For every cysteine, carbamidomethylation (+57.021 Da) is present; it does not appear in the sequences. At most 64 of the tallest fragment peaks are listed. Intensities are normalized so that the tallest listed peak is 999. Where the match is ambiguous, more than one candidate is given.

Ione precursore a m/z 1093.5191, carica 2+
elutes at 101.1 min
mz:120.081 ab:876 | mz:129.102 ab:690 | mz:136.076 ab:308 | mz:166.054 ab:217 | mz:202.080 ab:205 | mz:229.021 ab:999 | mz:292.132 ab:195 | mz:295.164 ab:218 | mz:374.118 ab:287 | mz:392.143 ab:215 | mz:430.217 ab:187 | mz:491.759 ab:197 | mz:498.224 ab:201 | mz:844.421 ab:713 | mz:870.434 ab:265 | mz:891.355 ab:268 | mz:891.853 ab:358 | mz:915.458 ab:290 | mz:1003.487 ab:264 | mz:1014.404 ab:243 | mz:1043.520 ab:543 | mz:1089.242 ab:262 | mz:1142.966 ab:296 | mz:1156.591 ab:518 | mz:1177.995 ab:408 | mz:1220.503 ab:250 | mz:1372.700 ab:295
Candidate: KEVMQEVAQLSQFDEELY
Conf.: high
PTMs: none
Intensity explained: 41%
Organism: Homo sapiens
Measured neutral mass: 2185.024 Da
Assignments:
120.081 → imm(F)
844.421 → b7
1043.520 → b9
1156.591 → b10
136.076 → imm(Y)
915.458 → b8
374.118 → int(DEE)
295.164 → y2
392.143 → int(FDE)

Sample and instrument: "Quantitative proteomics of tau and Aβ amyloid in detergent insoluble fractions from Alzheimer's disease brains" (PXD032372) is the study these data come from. Source organism: Homo sapiens. Conditions of this sample: material: frontal cortex; clinical group: Alzheimer's disease. Enzyme: Lys-N. Setup: Orbitrap Eclipse, HCD.